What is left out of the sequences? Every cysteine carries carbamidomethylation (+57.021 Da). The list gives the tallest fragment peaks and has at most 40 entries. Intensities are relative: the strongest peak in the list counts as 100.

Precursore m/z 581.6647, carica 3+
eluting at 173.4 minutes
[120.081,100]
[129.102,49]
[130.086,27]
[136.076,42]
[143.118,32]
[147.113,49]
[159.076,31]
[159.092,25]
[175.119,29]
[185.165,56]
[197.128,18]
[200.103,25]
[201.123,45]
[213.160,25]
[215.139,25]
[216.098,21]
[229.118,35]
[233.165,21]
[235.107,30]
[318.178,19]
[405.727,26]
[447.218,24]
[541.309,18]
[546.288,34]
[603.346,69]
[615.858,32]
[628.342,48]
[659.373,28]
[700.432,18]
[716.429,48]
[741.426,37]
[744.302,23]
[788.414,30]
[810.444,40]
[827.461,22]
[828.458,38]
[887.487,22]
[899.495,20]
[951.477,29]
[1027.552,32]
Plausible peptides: {"[+43.0058]-IRIDSLSAQLSQLQK": "65%"}
Precursor neutral mass: 1741.972 Da
Peak annotations: {"a1": 129.102, "y1-NH3": 130.086, "y1": 147.113, "b7-H2O 2+": 405.727, "b4": 541.309, "y5": 603.346, "b5": 628.342, "y6": 716.429, "b6": 741.426, "b7-H2O": 810.444, "y7-NH3": 827.461, "b7": 828.458, "b8": 899.495, "b9": 1027.552}

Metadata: Sample organism: Homo sapiens. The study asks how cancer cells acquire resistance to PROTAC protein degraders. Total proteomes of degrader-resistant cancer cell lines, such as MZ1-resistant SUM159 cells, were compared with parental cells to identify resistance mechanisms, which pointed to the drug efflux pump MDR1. The protease used was trypsin. Fragmentation method: HCD.